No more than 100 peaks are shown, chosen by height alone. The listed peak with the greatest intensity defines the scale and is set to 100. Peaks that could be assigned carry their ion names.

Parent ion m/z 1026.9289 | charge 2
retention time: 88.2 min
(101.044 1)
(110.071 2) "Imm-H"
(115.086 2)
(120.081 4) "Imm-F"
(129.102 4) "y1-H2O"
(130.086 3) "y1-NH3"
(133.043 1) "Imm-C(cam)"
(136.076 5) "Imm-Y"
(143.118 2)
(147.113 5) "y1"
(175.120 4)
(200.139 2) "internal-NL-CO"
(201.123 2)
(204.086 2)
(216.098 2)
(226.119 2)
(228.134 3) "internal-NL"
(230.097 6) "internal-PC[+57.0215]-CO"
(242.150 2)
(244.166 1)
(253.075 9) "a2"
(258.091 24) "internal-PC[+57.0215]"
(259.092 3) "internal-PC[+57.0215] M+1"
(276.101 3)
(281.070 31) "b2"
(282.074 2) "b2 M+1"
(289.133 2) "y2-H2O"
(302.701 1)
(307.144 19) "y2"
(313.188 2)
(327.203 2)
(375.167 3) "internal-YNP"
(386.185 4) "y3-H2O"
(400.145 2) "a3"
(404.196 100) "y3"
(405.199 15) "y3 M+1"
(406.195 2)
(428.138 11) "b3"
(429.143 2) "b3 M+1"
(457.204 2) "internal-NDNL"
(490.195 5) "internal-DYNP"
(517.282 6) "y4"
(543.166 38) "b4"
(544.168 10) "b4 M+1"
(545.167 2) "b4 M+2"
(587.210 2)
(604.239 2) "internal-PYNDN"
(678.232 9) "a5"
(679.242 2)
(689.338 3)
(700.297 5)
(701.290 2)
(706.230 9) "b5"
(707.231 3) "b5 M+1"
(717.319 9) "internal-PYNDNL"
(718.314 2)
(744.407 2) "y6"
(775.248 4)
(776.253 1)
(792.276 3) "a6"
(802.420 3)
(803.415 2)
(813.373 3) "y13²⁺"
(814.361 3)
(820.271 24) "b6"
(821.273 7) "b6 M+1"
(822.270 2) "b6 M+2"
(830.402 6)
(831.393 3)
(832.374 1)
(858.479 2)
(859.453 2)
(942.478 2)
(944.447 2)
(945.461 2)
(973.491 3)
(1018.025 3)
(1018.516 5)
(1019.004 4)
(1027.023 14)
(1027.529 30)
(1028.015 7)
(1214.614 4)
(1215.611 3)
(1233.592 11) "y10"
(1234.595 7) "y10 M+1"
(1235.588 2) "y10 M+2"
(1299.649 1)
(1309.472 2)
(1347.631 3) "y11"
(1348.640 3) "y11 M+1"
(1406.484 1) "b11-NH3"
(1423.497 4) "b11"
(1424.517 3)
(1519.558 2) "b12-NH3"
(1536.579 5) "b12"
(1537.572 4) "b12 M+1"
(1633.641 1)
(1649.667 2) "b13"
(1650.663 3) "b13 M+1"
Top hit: C[+39.9949]HFDYNPYNDNLIPC[+57.0215]K
Confidence in the match: more likely than not, 75%

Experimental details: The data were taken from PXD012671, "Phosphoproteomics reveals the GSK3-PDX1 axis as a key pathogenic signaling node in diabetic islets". Species in the dataset: Homo sapiens and Mus musculus. Sample details: material: pancreatic islets. Enzyme: trypsin. Which instrument and fragmentation? Q Exactive and HCD.